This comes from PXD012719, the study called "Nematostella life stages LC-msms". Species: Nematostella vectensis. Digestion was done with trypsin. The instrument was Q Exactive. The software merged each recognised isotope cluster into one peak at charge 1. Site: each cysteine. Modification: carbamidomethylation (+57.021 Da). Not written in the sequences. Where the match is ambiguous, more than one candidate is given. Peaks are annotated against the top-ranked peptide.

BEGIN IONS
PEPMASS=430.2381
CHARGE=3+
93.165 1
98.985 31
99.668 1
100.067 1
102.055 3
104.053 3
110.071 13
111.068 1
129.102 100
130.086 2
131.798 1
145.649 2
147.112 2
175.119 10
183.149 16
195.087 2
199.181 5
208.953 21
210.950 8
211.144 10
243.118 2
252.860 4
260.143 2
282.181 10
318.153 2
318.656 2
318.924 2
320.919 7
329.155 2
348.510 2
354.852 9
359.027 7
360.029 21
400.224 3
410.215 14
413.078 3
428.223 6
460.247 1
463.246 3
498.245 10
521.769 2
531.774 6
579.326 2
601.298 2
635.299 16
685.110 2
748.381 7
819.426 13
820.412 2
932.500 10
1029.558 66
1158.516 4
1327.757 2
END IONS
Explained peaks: y1 175.12, y4 498.25, y5 635.30, y5^2 318.15, y6 748.38, y7 819.43, y7^2 410.22, y8 932.50, y9 1029.56, y10^2 579.33, b2 260.14, b2-NH3 243.12, internal PLA 282.18, immonium E 102.06, immonium M 104.05, immonium H 110.07
Top hit: MKPLALHGHER
Posterior probability: 99%
PTMs: none
Elemental formula: C56H93N19O14S
Precursor error: +4.2 ppm
Explained intensity: 38%
Bond coverage: 8 of 10
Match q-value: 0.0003
Protein: Eukaryotic translation initiation factor 3 subunit I (v1g239264, A7RM20)
Position in protein: 1-11
Species: Nematostella vectensis
Observed mass: 1287.692 Da